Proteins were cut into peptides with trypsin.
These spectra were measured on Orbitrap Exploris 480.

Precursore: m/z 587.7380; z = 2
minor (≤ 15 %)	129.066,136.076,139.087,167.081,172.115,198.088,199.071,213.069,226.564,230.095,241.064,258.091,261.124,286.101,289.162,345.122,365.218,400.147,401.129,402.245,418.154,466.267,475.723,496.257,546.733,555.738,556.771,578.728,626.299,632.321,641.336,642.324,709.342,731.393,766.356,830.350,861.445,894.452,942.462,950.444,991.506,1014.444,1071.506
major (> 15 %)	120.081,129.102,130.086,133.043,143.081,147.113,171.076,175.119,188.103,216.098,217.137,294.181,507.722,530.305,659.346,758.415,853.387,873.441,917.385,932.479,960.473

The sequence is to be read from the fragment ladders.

Precursor m/z 587.7380 at 2+ works out to 1173.461 Da neutral mass.

y series from the C-terminal end, starting value H2O + H+ (19.018):
y1 147.113: +128.095 = K
y2 294.181: +147.068 = F
y3 365.218: +71.037 = A
y4 466.267: +101.049 = T
y5 626.299: +160.032 = C(+57.02)
y7 830.350: +204.051 = possibly G + M(+15.99)
y8 917.385: +87.035 = S
y9 1014.444: +97.059 = P
From the final y ion to the full peptide (MH+): 160.02 = C(+57.02)

b series read N-terminus first; origin at a proton (1.007):
b2 258.091: +257.084 = possibly C(+57.02) + P, or E + Q
b3 345.122: +87.031 = S

Sequence with mass gaps: C[+57.0215]PS(204.051 Da)C[+57.0215]TAFK.

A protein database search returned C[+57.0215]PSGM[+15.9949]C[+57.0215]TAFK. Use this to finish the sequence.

204.051: GM[+15.9949], 204.057 by calculation
Calculated mass 1173.462 Da; observed 1173.461 Da.

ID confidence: firm
Peaks accounted for:
- 147.11: y1 +K
- 294.18: y2 +F
- 365.22: y3 +A
- 466.27: y4 +T
- 626.30: y5 +C[+57.0215]
- 830.35: y7 +GM[+15.9949]
- 917.39: y8 +S
- 1014.44: y9 +P
- 507.72: y9^2
- 258.09: b2 +C[+57.0215]P
- 345.12: b3 +S
- 129.10: y1-H2O
- 130.09: y1-NH3
- 766.36: y7-CH4SO
- 853.39: y8-CH4SO
- 950.44: y9-CH4SO
- 475.72: y9-CH4SO^2
- 133.04: a1
- 230.10: a2
- 555.74: precursor-CH4SO^2
- 578.73: precursor-H2O^2
- 120.08: imm. F
Likely interfering peptide: NTSDVEQINR, charge 2, m/z 588.29; its peaks: y1 175.12, b2 216.10, y2 289.16, y3 402.25, b4 418.15, y4 530.31, y5 659.35, y6 758.42, y7 873.44, y8 960.47